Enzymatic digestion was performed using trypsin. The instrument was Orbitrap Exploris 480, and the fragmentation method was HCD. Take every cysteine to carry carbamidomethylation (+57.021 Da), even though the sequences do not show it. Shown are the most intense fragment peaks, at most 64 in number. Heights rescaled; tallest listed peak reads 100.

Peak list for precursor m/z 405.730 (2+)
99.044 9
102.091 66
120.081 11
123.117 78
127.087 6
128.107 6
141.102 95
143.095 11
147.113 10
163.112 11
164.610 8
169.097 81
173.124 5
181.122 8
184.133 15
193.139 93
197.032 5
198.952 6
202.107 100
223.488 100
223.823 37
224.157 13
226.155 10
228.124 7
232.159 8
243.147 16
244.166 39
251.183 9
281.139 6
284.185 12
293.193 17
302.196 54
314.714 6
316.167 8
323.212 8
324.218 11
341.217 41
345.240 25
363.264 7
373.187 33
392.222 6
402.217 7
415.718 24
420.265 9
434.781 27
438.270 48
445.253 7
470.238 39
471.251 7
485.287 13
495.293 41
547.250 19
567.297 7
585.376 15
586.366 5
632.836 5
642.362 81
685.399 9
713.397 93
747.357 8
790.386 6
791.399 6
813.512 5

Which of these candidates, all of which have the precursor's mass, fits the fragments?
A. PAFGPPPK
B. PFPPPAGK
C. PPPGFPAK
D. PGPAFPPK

Answer: A

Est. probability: 99%
Annotation: {"120.081": "immonium F", "141.102": "a2", "147.113": "y1", "169.097": "b2", "226.155": "y2-H2O", "244.166": "y2", "316.167": "b3", "341.217": "y3", "373.187": "b4", "438.270": "y4", "470.238": "b5", "495.293": "y5", "567.297": "b6", "642.362": "y6", "713.397": "y7"}